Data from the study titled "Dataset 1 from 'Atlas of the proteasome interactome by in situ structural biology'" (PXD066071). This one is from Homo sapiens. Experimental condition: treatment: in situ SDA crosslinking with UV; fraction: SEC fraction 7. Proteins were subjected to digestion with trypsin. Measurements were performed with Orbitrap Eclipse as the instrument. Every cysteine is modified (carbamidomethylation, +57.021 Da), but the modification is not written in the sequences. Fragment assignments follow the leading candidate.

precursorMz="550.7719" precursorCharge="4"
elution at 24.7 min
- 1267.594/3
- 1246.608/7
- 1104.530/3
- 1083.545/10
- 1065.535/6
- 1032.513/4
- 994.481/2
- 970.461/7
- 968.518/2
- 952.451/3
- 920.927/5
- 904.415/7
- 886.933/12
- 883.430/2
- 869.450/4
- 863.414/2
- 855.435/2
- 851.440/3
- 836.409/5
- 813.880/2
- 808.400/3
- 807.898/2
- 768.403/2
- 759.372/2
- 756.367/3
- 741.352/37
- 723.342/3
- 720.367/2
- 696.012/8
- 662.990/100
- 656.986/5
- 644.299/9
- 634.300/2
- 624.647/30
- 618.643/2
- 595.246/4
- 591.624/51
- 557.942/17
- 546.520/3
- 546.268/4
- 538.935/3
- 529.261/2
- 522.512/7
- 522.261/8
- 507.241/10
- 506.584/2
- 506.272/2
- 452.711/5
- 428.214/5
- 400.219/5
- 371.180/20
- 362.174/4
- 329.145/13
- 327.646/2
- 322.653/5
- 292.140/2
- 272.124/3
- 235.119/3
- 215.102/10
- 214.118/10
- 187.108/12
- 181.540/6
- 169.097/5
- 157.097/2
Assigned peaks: y5 = 507.241, y6 +H = 644.299, y6(2+) = 322.653, y7 +P = 741.352, y7(2+) = 371.180, y8 +Y = 904.415, y8(2+) = 452.711, y10 +SI = 1104.530, y11 +Y = 1267.594, y11(2+) = 634.300, y13(2+) +HL = 759.372, y13(3+) = 506.584, y14(2+) +P = 807.898, y14(3+) = 538.935, y15(2+) +G = 836.409, y15(3+) = 557.942, y16(2+) +T = 886.933, y16(3+) = 591.624, y17(3+) +V = 624.647, y18(3+) +D = 662.990, y19(3+) +V = 696.012, y19(4+) = 522.261, b3 +GGV = 214.118, b4 +D = 329.145, b5 +V = 428.214, b6 +T = 529.261, y7-H2O = 723.342, y7-H2O(2+) = 362.174, a5 = 400.219, precursor-H2O(4+) = 546.268, precursor-NH3(4+) = 546.520, internal GV = 157.097, internal VD-CO = 187.108, internal VD = 215.102, internal PH = 235.119, internal GVD = 272.124, internal GPH = 292.140, internal PHGSTD = 595.246, y19(4+) M+1 = 522.512, y14(2+) M+1 = 808.400
Shortlist: {"GGVDVTGPHLYSIYPHGSTDK": 0.99}
Mods: none; Molecular formula: C98H146N26O32; Precursor error: -0.5 ppm; Organism: Homo sapiens; Termini: one end was not made by the enzyme; Residues the ladder does not order: H9-L10, S12-I13, G17-K21